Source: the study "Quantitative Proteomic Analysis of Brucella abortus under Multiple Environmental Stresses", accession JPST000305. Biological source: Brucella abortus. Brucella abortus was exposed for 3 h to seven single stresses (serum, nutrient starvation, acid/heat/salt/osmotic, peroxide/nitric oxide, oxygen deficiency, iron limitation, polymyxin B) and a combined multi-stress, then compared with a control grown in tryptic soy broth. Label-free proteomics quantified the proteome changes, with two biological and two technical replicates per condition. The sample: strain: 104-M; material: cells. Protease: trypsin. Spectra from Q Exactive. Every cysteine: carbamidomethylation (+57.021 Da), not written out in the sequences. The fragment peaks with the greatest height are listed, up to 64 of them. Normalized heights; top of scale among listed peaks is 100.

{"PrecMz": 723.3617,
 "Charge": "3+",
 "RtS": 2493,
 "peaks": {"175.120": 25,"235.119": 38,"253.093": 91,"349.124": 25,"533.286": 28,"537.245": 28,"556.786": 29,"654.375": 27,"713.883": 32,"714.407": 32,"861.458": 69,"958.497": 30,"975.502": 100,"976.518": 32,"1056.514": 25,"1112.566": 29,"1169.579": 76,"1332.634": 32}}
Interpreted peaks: 175.120 = y1, 533.286 = y4, 861.458 = y7, 975.502 = y8, 1112.566 = y9, 556.786 = y9++, 1169.579 = y10, 1332.634 = y11, 958.497 = y17++, 253.093 = b2, 537.245 = b5, 1056.514 = b10, 349.124 = b3-H2O
Candidates, best first:
#1 HDNGLVTVYGHNSQIMVQR (prob. 0.99)
Elemental formula: C92H146N30O29S | Theoretical neutral mass: 2167.0593 Da | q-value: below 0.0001 | From protein: Peptidase, M23/M37 family (BruAb1_0900, Q57DL9) | Position in protein: 366-384 | Organism: Brucella abortus | Observed mass: 2167.063 Da | Residues the ladder does not order: H1-D2, N3-L5, V6-V8, S13-I15, M16-Q18